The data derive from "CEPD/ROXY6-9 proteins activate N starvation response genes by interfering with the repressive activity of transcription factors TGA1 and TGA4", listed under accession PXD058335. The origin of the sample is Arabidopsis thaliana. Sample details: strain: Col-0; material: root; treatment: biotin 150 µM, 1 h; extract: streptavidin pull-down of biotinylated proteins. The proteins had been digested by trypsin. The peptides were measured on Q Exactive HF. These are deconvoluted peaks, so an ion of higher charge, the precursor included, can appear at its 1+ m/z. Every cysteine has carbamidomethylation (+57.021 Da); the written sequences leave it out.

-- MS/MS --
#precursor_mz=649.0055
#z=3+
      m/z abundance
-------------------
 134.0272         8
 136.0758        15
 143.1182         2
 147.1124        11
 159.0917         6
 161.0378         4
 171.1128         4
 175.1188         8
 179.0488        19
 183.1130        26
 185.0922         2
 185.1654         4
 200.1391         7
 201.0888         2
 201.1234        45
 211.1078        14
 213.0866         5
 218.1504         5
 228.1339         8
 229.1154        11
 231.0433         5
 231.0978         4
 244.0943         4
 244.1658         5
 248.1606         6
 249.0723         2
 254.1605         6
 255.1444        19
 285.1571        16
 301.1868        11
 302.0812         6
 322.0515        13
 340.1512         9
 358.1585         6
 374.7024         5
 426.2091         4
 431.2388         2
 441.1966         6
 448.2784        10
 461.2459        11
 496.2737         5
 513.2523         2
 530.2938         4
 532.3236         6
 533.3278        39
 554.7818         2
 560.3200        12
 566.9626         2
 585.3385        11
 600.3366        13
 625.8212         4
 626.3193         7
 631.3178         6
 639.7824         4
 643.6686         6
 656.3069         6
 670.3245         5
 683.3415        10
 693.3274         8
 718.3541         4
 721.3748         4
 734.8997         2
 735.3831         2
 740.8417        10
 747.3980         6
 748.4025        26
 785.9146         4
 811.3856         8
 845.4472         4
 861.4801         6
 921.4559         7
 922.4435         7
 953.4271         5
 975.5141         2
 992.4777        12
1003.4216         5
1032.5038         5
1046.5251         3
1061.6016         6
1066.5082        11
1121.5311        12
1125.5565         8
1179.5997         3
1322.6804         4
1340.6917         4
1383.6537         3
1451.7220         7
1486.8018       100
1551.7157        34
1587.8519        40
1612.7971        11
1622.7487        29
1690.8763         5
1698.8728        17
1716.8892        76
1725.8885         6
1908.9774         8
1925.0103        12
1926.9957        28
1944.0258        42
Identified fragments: 147.1124 = y1 | 248.1606 = y2 | 448.2784 = y4 | 585.3385 = y5 | 748.4025 = y6 | 374.7024 = y6++ | 861.4801 = y7 | 431.2388 = y7++ | 1061.6016 = y9 | 1486.8018 = y13 | 1587.8519 = y14 | 1716.8892 = y15 | 229.1154 = b2 | 358.1585 = b3 | 734.8997 = y13-H2O++ | 735.3831 = y13-NH3++ | 785.9146 = y14-NH3++ | 1698.8728 = y15-H2O | 211.1078 = b2-H2O | 340.1512 = b3-H2O | 441.1966 = b4-H2O | 953.4271 = b9-H2O | 1066.5082 = b10-H2O | 1179.5997 = b11-H2O | 201.1234 = a2 | 213.0866 = int. ET-H2O | 231.0978 = int. ET | 426.2091 = int. PGRN[+0.9840] | 136.0758 = Y immonium
First choice: EVETPGRN[+0.9840]SLIYHSITK
Assignment confidence: 90%
Not ruled out: EVETPGR[+0.9840]NSLIYHSITK (5%)
Same sequence; the site is what is uncertain.
Modified residues: deamidation on N8; Elemental formula: C85H137N23O29; Calculated monoisotopic mass: 1943.9953 Da; Precursor error: -0.3 ppm; Explained intensity: 42%; Backbone bonds with an ion: 10 of 16; Observed mass: 1943.995 Da; Stretches of unproven order: E1-V2, P5-N8, S9-L10, S14-I15